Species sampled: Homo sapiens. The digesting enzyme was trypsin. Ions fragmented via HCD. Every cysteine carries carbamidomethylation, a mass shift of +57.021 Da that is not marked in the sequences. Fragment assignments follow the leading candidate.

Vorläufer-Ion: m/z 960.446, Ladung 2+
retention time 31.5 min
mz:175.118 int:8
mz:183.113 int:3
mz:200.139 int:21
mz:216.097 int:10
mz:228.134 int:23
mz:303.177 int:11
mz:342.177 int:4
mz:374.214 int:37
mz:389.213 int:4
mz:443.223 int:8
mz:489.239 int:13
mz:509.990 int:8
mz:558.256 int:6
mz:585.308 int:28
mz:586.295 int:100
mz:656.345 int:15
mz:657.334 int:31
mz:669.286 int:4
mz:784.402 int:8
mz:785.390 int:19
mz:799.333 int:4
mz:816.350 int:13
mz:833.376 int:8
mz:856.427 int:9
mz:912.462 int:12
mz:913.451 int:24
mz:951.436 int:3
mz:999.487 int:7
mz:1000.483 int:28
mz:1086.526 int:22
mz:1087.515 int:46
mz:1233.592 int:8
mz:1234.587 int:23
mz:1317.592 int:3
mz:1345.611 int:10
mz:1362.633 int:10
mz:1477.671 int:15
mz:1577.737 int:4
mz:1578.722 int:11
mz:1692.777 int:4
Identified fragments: 175.118: y1 +R | 303.177: y2 +Q | 374.214: y3 +A | 489.239: y4 +N(deam) | 586.295: y5 +P | 657.334: y6 +A | 785.390: y7 +Q | 856.427: y8 +A | 913.451: y9 +G | 1000.483: y10 +S | 1087.515: y11 +S | 1234.587: y12 +F | 1362.633: y13 +Q | 1477.671: y14 +D | 1578.722: y15 +T | 1692.777: y16 +N | 228.134: b2 +NL | 342.177: b3 +N | 443.223: b4 +T | 558.256: b5 +D | 833.376: b7 +QF | 1345.611: y13-NH3 | 669.286: b6-NH3 | 816.350: b7-NH3 | 1317.592: b13-NH3 | 200.139: a2 | 951.436: precursor-H2O++ | 216.097: internal NT
Match: NLNTDQFSSGAQAPN(deam)AQR
Confidence: 0.95
PTMs: deamidation on N15; Formula: C78H122N26O31; Calculated monoisotopic mass: 1918.8769 Da; Intensity explained: 80%; Protein: Grainyhead-like protein 1 homolog (GRHL1, Q9NZI5); Protein's organism: Homo sapiens; Observed mass: 1918.877 Da; Order taken from the database: N1-L2